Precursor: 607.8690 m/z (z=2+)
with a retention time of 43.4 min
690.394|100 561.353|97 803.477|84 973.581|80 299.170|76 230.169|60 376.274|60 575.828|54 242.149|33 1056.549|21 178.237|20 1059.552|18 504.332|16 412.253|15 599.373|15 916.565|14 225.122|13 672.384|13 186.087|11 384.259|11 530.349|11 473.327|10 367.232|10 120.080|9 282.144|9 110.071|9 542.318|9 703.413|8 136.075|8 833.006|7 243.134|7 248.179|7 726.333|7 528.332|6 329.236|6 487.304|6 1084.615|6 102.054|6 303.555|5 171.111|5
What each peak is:
  690.394 y4
  561.353 y3
  803.477 y5
  973.581 y7
  299.170 b3
  230.169 intact tag
  376.274 y1
  242.149 b2
  504.332 y2
  412.253 b4
  916.565 y6
  225.122 b2-NH3
  672.384 y4-H2O
  186.087 internal QG
  384.259 a4
  282.144 b3-NH3
  542.318 y8-H2O++
  243.134 internal LE
  1084.615 y8-NH3
  102.054 immonium E
  171.111 internal GL
Peptide: IQGLLEGQK[TMT6plex] (confident, 99%)
Mods: a TMT 6/10/11-plex tag on K9 | Elemental formula: C51[13C]4H96N13[15N]O16 | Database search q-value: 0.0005 | Protein match: Aldehyde dehydrogenase (ALDH3A2, A0ABI7XY13) | Protein positions: 291-299 | Taxon: Felis catus | Neutral mass: 1213.723 Da

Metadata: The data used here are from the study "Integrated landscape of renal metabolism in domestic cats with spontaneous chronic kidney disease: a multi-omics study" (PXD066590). The sample comes from Felis catus. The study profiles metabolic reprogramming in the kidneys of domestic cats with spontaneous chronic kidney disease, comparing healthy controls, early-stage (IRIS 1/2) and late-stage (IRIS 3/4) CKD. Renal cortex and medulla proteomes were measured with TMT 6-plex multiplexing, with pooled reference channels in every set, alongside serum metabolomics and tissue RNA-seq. Experimental condition: material: kidney cortex. The digesting enzyme was trypsin. The peptides were measured on Orbitrap Fusion Lumos.